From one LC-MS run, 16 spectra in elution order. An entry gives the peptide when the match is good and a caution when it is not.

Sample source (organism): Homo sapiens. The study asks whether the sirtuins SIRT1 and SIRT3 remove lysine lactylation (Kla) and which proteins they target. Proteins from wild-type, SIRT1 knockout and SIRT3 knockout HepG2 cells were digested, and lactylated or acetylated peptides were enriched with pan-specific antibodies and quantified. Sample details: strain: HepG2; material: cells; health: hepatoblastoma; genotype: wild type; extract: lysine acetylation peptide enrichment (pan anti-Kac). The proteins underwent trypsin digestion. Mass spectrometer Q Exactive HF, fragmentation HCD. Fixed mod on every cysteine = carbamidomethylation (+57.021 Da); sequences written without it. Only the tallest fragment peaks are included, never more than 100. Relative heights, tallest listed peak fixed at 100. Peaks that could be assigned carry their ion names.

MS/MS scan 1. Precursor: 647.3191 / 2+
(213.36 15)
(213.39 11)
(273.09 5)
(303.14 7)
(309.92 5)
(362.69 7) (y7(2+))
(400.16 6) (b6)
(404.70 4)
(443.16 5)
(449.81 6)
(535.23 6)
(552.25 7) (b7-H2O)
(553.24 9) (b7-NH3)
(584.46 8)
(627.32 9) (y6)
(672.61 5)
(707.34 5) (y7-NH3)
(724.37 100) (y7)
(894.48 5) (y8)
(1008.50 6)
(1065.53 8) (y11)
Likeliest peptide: GGNGGGK[+42.0106]PPSGPNR
ID confidence: 0.90
Modified residues: acetylation on K7
Mass error: +1.1 ppm
Share of listed intensity explained: 65%
Cleavages seen: 4 of 13
Organism: Homo sapiens
Stretches of unproven order: G1-N3, P9-R14

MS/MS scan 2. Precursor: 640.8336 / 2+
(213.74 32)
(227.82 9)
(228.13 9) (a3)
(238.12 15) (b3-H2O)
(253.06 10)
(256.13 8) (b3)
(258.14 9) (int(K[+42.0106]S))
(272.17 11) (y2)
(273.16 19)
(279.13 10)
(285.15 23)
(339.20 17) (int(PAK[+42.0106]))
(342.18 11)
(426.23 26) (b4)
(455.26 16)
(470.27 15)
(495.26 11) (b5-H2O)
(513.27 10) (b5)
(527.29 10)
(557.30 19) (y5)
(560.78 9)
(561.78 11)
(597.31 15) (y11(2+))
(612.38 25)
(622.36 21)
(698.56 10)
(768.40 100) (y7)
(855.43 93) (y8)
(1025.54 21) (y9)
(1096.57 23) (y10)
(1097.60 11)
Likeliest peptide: SPAK[+42.0106]SPNPSTPR
ID confidence: 0.99
Modified residues: acetylation on K4
Mass error: +0.5 ppm
Share of listed intensity explained: 62%
Cleavages seen: 7 of 11
Organism: Homo sapiens
Stretches of unproven order: P6-N7, P8-T10, P11-R12

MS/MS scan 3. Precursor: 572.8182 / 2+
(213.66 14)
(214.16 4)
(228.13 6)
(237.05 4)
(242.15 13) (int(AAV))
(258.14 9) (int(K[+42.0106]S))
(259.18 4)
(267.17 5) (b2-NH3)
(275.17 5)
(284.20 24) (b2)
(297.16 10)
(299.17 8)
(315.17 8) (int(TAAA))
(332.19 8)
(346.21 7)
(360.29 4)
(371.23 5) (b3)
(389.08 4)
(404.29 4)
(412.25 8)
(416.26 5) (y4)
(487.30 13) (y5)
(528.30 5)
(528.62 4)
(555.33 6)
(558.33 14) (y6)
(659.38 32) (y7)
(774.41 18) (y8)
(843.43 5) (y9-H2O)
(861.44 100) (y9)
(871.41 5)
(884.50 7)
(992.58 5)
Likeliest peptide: LK[+42.0106]SDTAAAAVR
ID confidence: 0.99
Modified residues: acetylation on K2
Mass error: -2.6 ppm
Share of listed intensity explained: 67%
Cleavages seen: 6 of 10
Organism: Homo sapiens
Stretches of unproven order: L1-K2, A8-R11

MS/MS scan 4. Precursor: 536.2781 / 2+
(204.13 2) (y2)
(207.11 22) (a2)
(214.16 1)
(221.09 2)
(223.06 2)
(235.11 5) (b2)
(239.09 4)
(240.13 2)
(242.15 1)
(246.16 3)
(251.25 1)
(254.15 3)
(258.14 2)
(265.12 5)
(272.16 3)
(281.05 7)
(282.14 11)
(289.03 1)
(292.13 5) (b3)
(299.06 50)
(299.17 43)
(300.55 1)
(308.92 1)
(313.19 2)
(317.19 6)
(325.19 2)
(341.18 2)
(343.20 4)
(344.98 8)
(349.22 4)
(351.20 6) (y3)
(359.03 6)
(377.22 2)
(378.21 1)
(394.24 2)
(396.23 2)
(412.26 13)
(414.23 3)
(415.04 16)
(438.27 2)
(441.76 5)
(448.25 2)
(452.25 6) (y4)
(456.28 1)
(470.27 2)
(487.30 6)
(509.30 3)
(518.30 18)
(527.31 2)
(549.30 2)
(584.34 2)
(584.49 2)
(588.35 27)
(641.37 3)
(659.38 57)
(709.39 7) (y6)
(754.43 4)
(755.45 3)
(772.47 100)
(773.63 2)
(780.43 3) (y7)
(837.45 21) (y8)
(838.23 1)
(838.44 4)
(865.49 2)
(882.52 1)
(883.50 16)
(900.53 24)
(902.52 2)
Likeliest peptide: AYGASK[+42.0106]TFGK
ID confidence: 0.90
Modified residues: acetylation on K6
Mass error: +1.9 ppm
Share of listed intensity explained: 13%
Cleavages seen: 6 of 9
Organism: Homo sapiens
Stretches of unproven order: A1-Y2, S5-K6, G9-K10

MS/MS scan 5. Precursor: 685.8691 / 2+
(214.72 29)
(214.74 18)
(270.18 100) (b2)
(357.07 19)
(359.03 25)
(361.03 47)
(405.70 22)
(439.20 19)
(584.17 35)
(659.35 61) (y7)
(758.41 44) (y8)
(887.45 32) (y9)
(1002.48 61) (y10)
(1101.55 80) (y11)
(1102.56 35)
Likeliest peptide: VK[+42.0106]VDEVGGEALGR
ID confidence: 0.90
Modified residues: acetylation on K2
Mass error: +2.6 ppm
Share of listed intensity explained: 60%
Cleavages seen: 5 of 12
Stretches of unproven order: V1-K2, G7-R13

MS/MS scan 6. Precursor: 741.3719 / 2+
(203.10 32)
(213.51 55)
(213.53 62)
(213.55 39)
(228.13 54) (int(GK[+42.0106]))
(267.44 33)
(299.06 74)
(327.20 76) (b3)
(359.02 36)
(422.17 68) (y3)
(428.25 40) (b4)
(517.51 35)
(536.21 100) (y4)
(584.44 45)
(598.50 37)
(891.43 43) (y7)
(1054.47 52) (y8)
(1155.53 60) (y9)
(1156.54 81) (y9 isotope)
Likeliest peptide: VGK[+42.0106]TYELLNCDK
ID confidence: 0.90
Modified residues: acetylation on K3
Mass error: +4.1 ppm
Share of listed intensity explained: 56%
Cleavages seen: 5 of 11
Organism: Homo sapiens
Stretches of unproven order: V1-K3, E6-L8, C10-K12

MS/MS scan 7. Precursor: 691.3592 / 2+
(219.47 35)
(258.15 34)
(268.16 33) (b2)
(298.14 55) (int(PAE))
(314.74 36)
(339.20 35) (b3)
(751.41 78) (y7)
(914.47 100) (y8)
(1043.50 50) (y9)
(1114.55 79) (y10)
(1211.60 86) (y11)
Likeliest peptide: K[+42.0106]PAEYGYVSLGR
ID confidence: 0.90
Modified residues: acetylation on K1
Mass error: +0.1 ppm
Share of listed intensity explained: 83%
Cleavages seen: 5 of 11
Organism: Homo sapiens
Stretches of unproven order: G6-R12

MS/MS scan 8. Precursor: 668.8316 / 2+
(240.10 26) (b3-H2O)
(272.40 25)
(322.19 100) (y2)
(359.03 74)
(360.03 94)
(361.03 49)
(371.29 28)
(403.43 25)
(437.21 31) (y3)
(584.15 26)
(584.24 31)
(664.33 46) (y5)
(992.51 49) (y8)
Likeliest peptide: [+42.0106]-ASGSGTK[+42.0106]NLDFR
ID confidence: 0.90
Modified residues: acetylation on the N-terminus and acetylation on K7
Mass error: +5.0 ppm
Share of listed intensity explained: 42%
Cleavages seen: 4 of 11
Organism: Homo sapiens
Stretches of unproven order: A1-S4, G5-K7, N8-L9, F11-R12

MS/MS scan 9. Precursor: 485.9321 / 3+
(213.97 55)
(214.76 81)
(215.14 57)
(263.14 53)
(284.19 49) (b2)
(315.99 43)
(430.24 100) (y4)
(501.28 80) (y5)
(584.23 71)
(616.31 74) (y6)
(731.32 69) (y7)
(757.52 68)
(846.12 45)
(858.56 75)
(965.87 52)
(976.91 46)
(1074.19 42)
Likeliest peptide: LK[+42.0106]NITLDDASAPR
ID confidence: 0.90
Modified residues: acetylation on K2
Mass error: +1.1 ppm
Share of listed intensity explained: 35%
Cleavages seen: 5 of 12
Organism: Homo sapiens
Stretches of unproven order: L1-K2, N3-L6, S10-R13

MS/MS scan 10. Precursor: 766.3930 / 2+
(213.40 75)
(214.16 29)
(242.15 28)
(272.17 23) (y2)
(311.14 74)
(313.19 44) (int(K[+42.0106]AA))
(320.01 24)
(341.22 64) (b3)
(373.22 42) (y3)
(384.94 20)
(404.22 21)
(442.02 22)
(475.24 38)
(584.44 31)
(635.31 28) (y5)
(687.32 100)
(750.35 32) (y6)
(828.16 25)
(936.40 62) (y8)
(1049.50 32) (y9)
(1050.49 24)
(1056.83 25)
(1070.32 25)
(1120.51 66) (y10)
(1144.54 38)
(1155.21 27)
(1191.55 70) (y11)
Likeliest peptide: AVK[+42.0106]AALADDFDTPR
ID confidence: 0.90
Runners-up: [+42.0106]-AVKAALADDFDTPR - 0.05
Same sequence; the site is what is uncertain.
Modified residues: acetylation on K3
Mass error: +2.4 ppm
Share of listed intensity explained: 42%
Cleavages seen: 8 of 13
Organism: Homo sapiens
Stretches of unproven order: A1-K3, A7-D8, F10-D11, P13-R14

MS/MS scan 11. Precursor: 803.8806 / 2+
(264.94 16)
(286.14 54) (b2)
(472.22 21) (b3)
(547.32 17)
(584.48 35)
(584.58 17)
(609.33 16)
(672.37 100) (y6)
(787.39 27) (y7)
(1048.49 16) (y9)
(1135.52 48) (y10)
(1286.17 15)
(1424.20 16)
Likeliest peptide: DK[+42.0106]WSNFDPTGLER
ID confidence: 0.85
Runners-up: [+42.0106]-DKWSNFDPTGLER - 0.05
Same sequence; the site is what is uncertain.
Modified residues: acetylation on K2
Mass error: +2.7 ppm
Share of listed intensity explained: 67%
Cleavages seen: 5 of 12
Stretches of unproven order: D1-K2, N5-F6, P8-R13

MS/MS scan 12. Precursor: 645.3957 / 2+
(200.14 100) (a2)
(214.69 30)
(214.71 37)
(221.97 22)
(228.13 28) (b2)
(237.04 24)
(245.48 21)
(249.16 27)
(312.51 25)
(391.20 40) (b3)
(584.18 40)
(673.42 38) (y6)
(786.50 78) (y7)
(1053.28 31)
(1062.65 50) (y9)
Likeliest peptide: NLYIISVK[+42.0106]GIK
ID confidence: 0.85
Runners-up: NLYIISVKGIK[+42.0106] - 0.05
Same sequence; the site is what is uncertain.
Modified residues: acetylation on K8
Mass error: +1.1 ppm
Share of listed intensity explained: 56%
Cleavages seen: 4 of 10
Organism: Homo sapiens
Stretches of unproven order: N1-L2, S6-K11

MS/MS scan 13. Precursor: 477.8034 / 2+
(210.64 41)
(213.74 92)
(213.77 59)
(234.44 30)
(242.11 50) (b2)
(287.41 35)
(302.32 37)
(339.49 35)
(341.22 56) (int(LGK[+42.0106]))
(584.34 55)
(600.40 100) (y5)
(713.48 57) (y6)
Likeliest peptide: [+42.0106]-AQLGK[+42.0106]LLK
ID confidence: 0.75
Runners-up: [+42.0106]-AQLGKLLK[+42.0106] - 0.15
Same sequence; the site is what is uncertain.
Organism: Homo sapiens

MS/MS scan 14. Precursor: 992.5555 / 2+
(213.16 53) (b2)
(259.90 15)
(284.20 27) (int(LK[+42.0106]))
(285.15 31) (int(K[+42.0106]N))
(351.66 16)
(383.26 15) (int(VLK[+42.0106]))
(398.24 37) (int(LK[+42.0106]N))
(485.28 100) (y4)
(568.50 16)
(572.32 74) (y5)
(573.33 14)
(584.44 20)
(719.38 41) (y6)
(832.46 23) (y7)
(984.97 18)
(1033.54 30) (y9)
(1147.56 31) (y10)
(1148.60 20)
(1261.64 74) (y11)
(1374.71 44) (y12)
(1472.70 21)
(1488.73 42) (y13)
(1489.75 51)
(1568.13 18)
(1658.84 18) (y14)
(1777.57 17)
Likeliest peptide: LVLK[+42.0106]NLNNSNLFSPVNR
ID confidence: 0.99
Modified residues: acetylation on K4
Mass error: +3.2 ppm
Share of listed intensity explained: 74%
Cleavages seen: 11 of 16
Organism: Homo sapiens
Stretches of unproven order: L1-V2, S9-N10, P14-R17

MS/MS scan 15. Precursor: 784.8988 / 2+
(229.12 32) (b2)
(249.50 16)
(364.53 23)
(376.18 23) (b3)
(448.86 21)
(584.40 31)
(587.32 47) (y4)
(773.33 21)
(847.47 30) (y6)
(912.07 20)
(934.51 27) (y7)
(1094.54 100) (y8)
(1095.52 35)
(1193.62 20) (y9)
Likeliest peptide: LDFVCSFLQK[+42.0106]NR
ID confidence: 0.99
Modified residues: acetylation on K10
Mass error: +0.9 ppm
Share of listed intensity explained: 62%
Cleavages seen: 6 of 11
Organism: Homo sapiens
Stretches of unproven order: L1-D2, F7-L8, Q9-R12

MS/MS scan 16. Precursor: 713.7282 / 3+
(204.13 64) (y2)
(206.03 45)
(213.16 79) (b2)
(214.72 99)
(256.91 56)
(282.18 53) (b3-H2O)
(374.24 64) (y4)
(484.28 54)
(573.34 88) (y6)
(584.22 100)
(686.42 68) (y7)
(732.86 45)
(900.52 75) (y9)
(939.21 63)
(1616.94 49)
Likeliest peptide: VISELNGK[+42.0106]NIEDVIAQGIGK
ID confidence: 0.90
Modified residues: acetylation on K8
Mass error: +2.1 ppm
Share of listed intensity explained: 49%
Cleavages seen: 6 of 19
Organism: Homo sapiens
Stretches of unproven order: V1-I2, S3-E11, D12-V13, A15-Q16, G17-I18, G19-K20